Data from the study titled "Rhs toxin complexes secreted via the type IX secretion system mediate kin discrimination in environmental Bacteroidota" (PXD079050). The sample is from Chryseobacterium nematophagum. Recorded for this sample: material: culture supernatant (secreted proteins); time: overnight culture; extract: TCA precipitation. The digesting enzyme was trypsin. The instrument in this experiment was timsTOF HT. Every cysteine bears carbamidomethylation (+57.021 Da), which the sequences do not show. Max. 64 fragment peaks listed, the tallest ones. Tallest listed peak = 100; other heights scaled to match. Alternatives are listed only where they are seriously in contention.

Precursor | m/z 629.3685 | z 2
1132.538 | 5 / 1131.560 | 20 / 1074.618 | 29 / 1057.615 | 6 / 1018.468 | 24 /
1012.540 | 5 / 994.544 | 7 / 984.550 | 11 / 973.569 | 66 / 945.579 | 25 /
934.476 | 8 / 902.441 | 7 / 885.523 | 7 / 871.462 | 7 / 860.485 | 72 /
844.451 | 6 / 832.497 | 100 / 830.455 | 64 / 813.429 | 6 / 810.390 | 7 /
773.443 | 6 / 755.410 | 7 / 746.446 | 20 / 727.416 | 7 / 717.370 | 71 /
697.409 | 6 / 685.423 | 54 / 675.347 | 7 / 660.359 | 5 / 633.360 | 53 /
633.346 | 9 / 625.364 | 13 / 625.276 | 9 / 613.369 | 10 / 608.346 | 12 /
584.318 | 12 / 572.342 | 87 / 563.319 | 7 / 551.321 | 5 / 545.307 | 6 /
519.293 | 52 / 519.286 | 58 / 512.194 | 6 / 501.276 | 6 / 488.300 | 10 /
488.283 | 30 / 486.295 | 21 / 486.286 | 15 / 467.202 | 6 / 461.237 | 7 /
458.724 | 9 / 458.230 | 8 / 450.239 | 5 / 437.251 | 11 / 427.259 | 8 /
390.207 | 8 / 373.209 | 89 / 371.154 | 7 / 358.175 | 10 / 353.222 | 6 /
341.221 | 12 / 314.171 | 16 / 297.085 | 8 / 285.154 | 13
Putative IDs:
- GNIINIFLPEK | firm
Modifications: none
Molecular formula: C59H96N14O16
Calculated mass: 1256.7129 Da
Error: +7.6 ppm
Explained intensity: 32%
Bonds covered: 6 of 10
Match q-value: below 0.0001
Residues the ladder does not order: G1-I3, P9-K11
Matched peaks: 373.209 y3 +PEK, 486.295 y4 +L, 633.360 y5 +F, 746.446 y6 +I, 860.485 y7 +N, 973.569 y8 +I, 285.154 b3 +GNI, 625.364 b6 +INI, 885.523 b8 +FL, 608.346 b6-NH3, 755.410 b7-NH3, 341.221 internal-NII, 488.283 internal-INIF